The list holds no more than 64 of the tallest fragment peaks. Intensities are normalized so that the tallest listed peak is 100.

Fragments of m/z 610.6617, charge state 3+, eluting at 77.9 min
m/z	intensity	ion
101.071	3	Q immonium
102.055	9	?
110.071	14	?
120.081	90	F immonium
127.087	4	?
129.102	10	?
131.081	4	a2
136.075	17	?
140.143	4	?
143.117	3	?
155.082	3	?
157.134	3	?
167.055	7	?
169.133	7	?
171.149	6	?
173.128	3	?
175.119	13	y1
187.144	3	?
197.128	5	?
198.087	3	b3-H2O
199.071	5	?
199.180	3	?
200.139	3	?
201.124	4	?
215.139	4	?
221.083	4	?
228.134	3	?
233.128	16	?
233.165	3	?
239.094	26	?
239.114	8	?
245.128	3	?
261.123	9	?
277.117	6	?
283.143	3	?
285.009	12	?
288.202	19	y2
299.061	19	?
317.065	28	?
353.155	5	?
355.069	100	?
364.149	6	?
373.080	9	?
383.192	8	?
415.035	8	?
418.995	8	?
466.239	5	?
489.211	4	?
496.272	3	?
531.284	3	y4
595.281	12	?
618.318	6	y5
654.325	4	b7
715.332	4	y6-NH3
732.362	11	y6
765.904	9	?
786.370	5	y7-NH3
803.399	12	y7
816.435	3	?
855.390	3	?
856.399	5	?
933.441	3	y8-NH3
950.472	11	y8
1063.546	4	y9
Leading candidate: ASGPPPFLLFANSQDIR
Conf.: 90%
Mods: none
Formula: C84H128N22O24
Theoretical neutral mass: 1828.9472 Da
Precursor mass error: +8.8 ppm
Explained intensity: 30%
Cleavages seen: 9 of 16
Observed mass: 1828.963 Da
Stretches of unproven order: A1-F7, Q14-D15

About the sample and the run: This one is from Sus scrofa domesticus. Recorded for this sample: strain: primary endometrial cells; material: extracellular vesicles from cell culture medium; medium: DMEM without fetal bovine serum. Cleaved with trypsin. These spectra were measured on Q Exactive.